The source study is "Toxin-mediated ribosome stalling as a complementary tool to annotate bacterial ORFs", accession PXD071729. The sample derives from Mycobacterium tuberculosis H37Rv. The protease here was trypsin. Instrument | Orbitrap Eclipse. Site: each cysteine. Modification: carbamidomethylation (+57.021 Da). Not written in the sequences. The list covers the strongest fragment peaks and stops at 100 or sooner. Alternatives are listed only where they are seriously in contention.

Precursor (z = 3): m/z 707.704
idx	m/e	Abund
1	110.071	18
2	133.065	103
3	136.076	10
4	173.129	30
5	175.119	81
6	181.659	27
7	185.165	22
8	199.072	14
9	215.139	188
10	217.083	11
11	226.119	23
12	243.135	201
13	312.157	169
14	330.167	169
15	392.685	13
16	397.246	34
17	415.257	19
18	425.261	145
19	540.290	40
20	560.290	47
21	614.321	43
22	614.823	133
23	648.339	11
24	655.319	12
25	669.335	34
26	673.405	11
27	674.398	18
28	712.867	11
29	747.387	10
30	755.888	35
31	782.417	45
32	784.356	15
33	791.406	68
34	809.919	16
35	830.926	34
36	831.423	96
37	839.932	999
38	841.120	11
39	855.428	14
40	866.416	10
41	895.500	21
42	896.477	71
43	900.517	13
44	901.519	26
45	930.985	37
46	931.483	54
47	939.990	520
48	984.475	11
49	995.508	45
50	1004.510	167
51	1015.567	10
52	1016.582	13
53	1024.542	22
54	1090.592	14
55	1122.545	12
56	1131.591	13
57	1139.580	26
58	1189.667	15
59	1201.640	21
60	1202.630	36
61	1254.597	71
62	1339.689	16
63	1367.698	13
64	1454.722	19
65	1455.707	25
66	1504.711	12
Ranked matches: {"IESLPASQRDEIIEDLHR": 0.99}
Mods: none | Chemical formula: C90H149N27O32 | Cleavages seen: 14 of 17 | Source protein: Isocitrate dehydrogenase [NADP] 2 (icd-2, O53611) | Position in protein: 306-323 | Species: Mycobacterium tuberculosis
Interpreted peaks: imm H 110.071; y1 175.119; ES-H2O internal 199.072; a2 215.139; ES internal 217.083; b2 243.135; b3-H2O 312.157; b3 330.167; y3 425.261; y4 540.290; y10++ 648.339; PASQRD internal 655.319; y5 669.335; y12++ 755.888; y6 782.417; b14++ 791.406; y14-H2O++ 830.926; y14-NH3++ 831.423; y14++ 839.932; y7 895.500; y15++ 896.477; y16-H2O++ 930.985; y16-NH3++ 931.483; y16++ 939.990; y17-H2O++ 995.508; y17++ 1004.510; y8 1024.542; y9-NH3 1122.545; y9 1139.580; b12 1339.689